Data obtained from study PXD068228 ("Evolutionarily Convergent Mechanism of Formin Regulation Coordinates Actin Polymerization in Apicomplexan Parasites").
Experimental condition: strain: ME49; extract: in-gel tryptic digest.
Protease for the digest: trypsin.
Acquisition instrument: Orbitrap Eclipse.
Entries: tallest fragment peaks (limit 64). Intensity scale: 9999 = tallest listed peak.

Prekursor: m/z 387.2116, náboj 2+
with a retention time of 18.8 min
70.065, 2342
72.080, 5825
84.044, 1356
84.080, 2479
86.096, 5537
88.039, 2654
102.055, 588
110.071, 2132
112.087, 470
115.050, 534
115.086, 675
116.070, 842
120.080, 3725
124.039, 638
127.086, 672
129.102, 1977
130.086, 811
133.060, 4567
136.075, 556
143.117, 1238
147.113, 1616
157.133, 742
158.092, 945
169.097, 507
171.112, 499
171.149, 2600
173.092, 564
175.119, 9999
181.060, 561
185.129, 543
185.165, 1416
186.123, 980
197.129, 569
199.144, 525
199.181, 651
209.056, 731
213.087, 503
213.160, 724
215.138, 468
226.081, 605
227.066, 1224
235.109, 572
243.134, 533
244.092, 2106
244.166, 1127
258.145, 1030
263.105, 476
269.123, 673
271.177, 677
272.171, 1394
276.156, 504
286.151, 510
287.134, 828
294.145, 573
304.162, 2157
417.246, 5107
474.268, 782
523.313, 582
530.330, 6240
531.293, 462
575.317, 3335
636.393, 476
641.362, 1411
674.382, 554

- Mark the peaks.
    175.119 y1+
  304.162 y2+
  417.246 y3+
  530.330 y4+
  115.050 b2+
  244.092 b3+
  158.092 y1-NH3+
  286.151 y2-H2O+
  287.134 y2-NH3+
  641.362 y5-H2O+
  226.081 b3-H2O+
  84.044 imm. E-H2O
  86.096 imm. L/I
  102.055 imm. E
  112.087 imm. R-NH3

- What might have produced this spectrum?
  {"GGELLER": "95%"}